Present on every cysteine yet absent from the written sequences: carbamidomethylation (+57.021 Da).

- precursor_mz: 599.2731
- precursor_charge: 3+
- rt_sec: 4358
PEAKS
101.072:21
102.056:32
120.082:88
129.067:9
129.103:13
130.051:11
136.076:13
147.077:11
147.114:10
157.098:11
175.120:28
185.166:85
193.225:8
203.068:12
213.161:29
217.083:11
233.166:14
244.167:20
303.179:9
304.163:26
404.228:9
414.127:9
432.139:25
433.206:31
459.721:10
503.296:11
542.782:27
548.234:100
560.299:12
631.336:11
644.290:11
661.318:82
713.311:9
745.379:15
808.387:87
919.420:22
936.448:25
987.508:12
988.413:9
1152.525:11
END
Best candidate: VISDGGDSEQFIDEER [0.80]; or VISDGGDSEQFLDEER [0.15]
Neutral mass: 1794.797 Da
Labelled peaks, taking the likeliest candidate: 101.072 (immonium Q) | 102.056 (immonium E) | 120.082 (immonium F) | 175.120 (y(1)) | 185.166 (a(2)) | 203.068 (int(SD)) | 213.161 (b(2)) | 217.083 (int(SE)) | 304.163 (y(2)) | 433.206 (y(3)) | 459.721 (y(7)-H2O²⁺) | 548.234 (y(4)) | 644.290 (b(7)) | 661.318 (y(5)) | 713.311 (b(8)-H2O) | 808.387 (y(6)) | 919.420 (y(7)-NH3) | 936.448 (y(7)) | 1152.525 (y(9))

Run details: Biological source: Homo sapiens. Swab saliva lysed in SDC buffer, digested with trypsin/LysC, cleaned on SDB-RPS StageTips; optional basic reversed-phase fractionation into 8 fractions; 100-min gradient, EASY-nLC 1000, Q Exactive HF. Sample details: material: saliva; clinical group: healthy; fraction: 8. Fragmentation by HCD.